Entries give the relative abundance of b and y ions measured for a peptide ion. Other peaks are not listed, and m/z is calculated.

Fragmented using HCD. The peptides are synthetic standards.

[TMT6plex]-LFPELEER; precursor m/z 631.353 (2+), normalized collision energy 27
175.119 / 43 y1+; 304.162 / 100 y2+; 343.254 / 39 b1+; 433.204 / 1 y3+; 490.323 / 33 b2+; 546.288 / 22 y4+; 716.418 / 15 b4+; 772.384 / 12 y6+
829.502 / 5 b5+; 919.452 / 11 y7+; 958.545 / 21 b6+; 1087.587 / 7 b7+

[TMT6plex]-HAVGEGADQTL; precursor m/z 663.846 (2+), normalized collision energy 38
132.102 / 16 y1+; 233.150 / 36 y2+; 361.208 / 2 y3+; 362.203 / 30 b5++; 367.229 / 49 b1+; 390.714 / 100 b6++; 426.232 / 23 b7++; 438.266 / 81 b2+
483.746 / 81 b8++; 537.335 / 97 b3+; 547.775 / 12 b9++; 594.356 / 26 b4+; 598.299 / 3 b10++; 723.399 / 39 b5+; 780.420 / 35 b6+; 851.457 / 31 b7+
966.484 / 58 b8+; 1094.543 / 11 b9+

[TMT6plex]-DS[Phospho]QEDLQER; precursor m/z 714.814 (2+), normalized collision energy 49
175.119 / 100 y1+; 304.162 / 16 y2+; 345.197 / 59 b1+; 432.220 / 24 y3+; 545.304 / 70 y4+; 660.331 / 12 y5+; 884.324 / 4 b5+; 917.432 / 8 y7+

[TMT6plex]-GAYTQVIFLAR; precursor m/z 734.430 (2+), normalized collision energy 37
175.119 / 100 y1+; 246.156 / 9 y2+; 287.192 / 21 b1+; 358.229 / 27 b2+; 506.309 / 15 y4+; 521.292 / 21 b3+; 591.338 / 9 y10++; 619.393 / 16 y5+
622.340 / 19 b4+; 718.461 / 13 y6+; 750.398 / 91 b5+; 846.520 / 12 y7+; 849.467 / 91 b6+; 947.567 / 19 y8+; 962.551 / 51 b7+; 1109.619 / 30 b8+
1110.631 / 28 y9+; 1181.668 / 10 y10+; 1222.703 / 10 b9+; 1293.740 / 16 b10+

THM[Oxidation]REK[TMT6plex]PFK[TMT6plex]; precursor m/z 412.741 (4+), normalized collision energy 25
239.114 / 30 b2+; 271.629 / 1 b4++; 310.702 / 20 y3++; 336.150 / 6 b5++; 343.522 / 22 b6+++; 375.873 / 4 b7+++; 376.276 / 22 y1+; 421.604 / 10 y6+++
424.896 / 3 b8+++; 470.616 / 100 y7+++; 489.331 / 7 y4++; 514.779 / 18 b6++; 516.302 / 37 y8+++; 523.344 / 16 y2+; 553.852 / 3 y5++; 620.397 / 30 y3+

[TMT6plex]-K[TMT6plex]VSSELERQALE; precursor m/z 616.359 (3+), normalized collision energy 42
148.060 / 18 y1+; 261.145 / 12 y2+; 294.218 / 31 b1++; 343.752 / 12 b2++; 387.268 / 13 b3++; 430.784 / 13 b4++; 495.305 / 100 b5++; 551.847 / 37 b6++
581.291 / 2 y10++; 587.428 / 12 b1+; 694.419 / 16 b8++; 745.384 / 6 y6+; 758.448 / 6 b9++; 793.967 / 2 b10++; 858.468 / 13 y7+; 987.511 / 6 y8+
989.603 / 7 b5+; 1074.543 / 10 y9+; 1161.575 / 13 y10+; 1231.730 / 4 b7+; 1260.643 / 13 y11+

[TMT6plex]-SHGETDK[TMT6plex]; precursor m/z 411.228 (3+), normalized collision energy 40
227.634 / 100 b2++; 246.155 / 1 y2++; 256.145 / 28 b3++; 317.202 / 31 b1+; 320.666 / 10 b4++; 376.276 / 60 y1+; 454.261 / 15 b2+; 491.303 / 35 y2+
511.283 / 13 b3+; 592.350 / 24 y3+; 640.325 / 4 b4+; 721.393 / 6 y4+; 778.414 / 5 y5+; 856.400 / 1 b6+

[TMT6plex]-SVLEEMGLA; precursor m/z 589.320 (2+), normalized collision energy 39
203.139 / 10 y2+; 260.160 / 2 y3+; 317.202 / 8 b1+; 416.271 / 27 b2+; 529.355 / 29 b3+; 658.397 / 44 b4+; 787.440 / 100 b5+; 918.480 / 22 b6+
975.502 / 59 b7+

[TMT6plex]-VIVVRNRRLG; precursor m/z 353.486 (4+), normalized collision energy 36
173.116 / 1 y3++; 189.123 / 3 y2+; 251.166 / 1 y4++; 308.188 / 3 y5++; 329.239 / 100 b1+; 345.224 / 7 y3+; 356.240 / 2 b7+++; 361.568 / 7 y9+++
386.238 / 2 y6++; 435.773 / 8 y7++; 442.323 / 47 b2+; 485.307 / 11 y8++; 501.326 / 2 y4+; 541.391 / 10 b3+; 541.849 / 19 y9++; 615.369 / 2 y5+

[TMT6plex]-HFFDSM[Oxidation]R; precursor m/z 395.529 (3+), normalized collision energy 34
175.119 / 8 y1+; 184.118 / 14 b1++; 257.652 / 7 b2++; 322.154 / 1 y2+; 331.187 / 2 b3++; 367.229 / 100 b1+; 388.700 / 9 b4++; 409.186 / 9 y3+
432.216 / 1 b5++; 514.298 / 23 b2+; 524.213 / 13 y4+; 671.282 / 4 y5+

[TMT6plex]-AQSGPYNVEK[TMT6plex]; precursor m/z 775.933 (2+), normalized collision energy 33
301.207 / 68 b1+; 376.276 / 100 y1+; 429.266 / 64 b2+; 505.318 / 54 y2+; 516.298 / 43 b3+; 573.319 / 37 b4+; 604.387 / 19 y3+; 625.833 / 4 y9++
718.430 / 18 y4+; 833.435 / 15 b6+; 881.493 / 5 y5+; 947.478 / 32 b7+; 978.546 / 29 y6+; 1035.567 / 36 y7+; 1046.547 / 23 b8+; 1122.599 / 32 y8+
1175.589 / 25 b9+; 1250.658 / 12 y9+

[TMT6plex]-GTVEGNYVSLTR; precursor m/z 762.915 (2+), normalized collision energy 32
175.119 / 100 y1+; 287.192 / 50 b1+; 388.239 / 50 b2+; 487.308 / 50 b3+; 616.350 / 75 b4+; 787.415 / 100 b6+; 909.479 / 100 y8+; 950.478 / 75 b7+
1038.521 / 50 y9+; 1049.547 / 50 b8+; 1136.578 / 50 b9+; 1137.590 / 50 y10+; 1238.638 / 25 y11+; 1350.710 / 25 b11+

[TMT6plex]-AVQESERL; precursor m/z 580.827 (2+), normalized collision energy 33
132.102 / 11 y1+; 288.203 / 61 y2+; 301.207 / 56 b1+; 400.276 / 52 b2+; 417.246 / 5 y3+; 504.278 / 66 y4+; 515.280 / 100 b7++; 528.334 / 46 b3+
633.320 / 11 y5+; 657.377 / 94 b4+; 744.409 / 32 b5+; 761.379 / 22 y6+; 860.447 / 29 y7+; 873.452 / 48 b6+

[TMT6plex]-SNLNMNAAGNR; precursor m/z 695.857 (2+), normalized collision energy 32
175.119 / 100 y1+; 317.202 / 43 b1+; 346.183 / 15 y3+; 417.220 / 14 y4+; 431.245 / 51 b2+; 488.258 / 37 y5+; 544.329 / 36 b3+; 602.300 / 21 y6+
658.372 / 65 b4+; 733.341 / 38 y7+; 789.413 / 28 b5+; 847.384 / 41 y8+; 903.456 / 47 b6+; 960.468 / 34 y9+; 974.493 / 59 b7+; 1045.530 / 37 b8+
1074.511 / 61 y10+; 1102.551 / 24 b9+; 1216.594 / 57 b10+